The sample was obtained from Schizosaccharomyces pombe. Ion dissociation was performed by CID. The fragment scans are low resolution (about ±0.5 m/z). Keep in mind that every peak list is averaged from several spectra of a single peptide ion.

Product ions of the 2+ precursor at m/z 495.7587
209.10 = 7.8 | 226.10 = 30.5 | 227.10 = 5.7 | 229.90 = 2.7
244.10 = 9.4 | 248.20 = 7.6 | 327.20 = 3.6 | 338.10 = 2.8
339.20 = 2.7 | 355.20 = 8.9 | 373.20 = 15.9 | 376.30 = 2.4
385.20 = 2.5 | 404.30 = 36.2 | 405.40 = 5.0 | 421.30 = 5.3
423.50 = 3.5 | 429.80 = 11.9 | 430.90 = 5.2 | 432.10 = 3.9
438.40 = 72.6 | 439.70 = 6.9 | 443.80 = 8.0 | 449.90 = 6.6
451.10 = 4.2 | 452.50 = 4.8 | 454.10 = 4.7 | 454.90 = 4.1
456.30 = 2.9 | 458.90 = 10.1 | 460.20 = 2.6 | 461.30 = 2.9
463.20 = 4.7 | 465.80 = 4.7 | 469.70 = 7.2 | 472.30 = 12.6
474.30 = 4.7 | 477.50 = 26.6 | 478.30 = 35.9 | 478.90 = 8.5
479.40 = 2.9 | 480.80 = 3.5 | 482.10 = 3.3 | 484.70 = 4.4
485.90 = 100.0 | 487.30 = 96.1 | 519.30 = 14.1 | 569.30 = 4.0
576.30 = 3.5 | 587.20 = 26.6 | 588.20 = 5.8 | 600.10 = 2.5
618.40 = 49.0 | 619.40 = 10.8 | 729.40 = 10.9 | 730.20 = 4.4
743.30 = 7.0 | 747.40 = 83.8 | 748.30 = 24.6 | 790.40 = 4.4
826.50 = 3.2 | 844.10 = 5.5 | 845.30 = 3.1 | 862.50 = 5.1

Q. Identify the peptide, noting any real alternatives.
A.
#1 DKEVDGVTK, 99%

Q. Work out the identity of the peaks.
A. b_2-H2O at 226.10, b_2 at 244.10, y_2 at 248.20, b_3-H2O at 355.20, b_3 at 373.20, y_4 at 404.30, y_4 iso1 at 405.40, y_8++ at 438.40, b_4 at 472.30, y_5 at 519.30, b_5-H2O at 569.30, b_5 at 587.20, b_5 iso1 at 588.20, y_6 at 618.40, y_6 iso1 at 619.40, y_7-H2O at 729.40, b_7 at 743.30, y_7 at 747.40, y_7 iso1 at 748.30, b_8-H2O at 826.50

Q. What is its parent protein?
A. Uncharacterized ABC transporter ATP-binding protein C16H5.08c (SPBC16H5.08c, O42943), residues 39 to 47.

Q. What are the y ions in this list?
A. y2, y4, y5, y6, y7 and y8.

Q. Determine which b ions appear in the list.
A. b2, b3, b4, b5 and b7.

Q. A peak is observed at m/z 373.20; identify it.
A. Identity of m/z 373.20: b_3 - the first 3 residues (DKE), charge 1+.